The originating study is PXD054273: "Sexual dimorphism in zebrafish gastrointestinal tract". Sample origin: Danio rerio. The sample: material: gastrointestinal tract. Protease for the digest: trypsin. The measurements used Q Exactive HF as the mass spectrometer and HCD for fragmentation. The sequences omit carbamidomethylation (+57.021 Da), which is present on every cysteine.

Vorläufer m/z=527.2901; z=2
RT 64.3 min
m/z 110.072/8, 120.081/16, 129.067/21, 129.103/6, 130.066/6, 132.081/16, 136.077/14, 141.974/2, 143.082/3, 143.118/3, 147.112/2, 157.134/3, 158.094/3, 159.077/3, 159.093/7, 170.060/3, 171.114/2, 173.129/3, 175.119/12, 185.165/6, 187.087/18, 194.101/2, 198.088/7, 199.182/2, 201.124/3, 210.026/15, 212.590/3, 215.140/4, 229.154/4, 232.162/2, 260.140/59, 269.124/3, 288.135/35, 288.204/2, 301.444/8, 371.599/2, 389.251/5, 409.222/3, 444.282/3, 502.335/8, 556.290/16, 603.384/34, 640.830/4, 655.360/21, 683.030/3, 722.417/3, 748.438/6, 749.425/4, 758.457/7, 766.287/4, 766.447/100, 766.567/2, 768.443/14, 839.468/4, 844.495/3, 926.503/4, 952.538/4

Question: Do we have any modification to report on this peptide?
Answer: Nope.

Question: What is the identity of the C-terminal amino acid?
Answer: It is arginine (R).

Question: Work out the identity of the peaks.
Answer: 136.077 is imm. Y, 158.094 is y1-NH3, 159.093 is imm. W, 175.119 is y1, 215.140 is internal TL, 260.140 is a2, 288.135 is b2, 288.204 is y2, 389.251 is y3, 502.335 is y4, 603.384 is y5, 748.438 is y6-H2O, 749.425 is y6-NH3, 766.447 is y6

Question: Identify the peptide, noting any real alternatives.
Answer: TWYTLTLR
Match confidence: confident, 99%
Competing matches: none close
Probably co-isolated: GASALVFFSR (2+, m/z 527.79): 129.067 is b2, 409.222 is y3, 556.290 is y4, 655.360 is y5, 768.443 is y6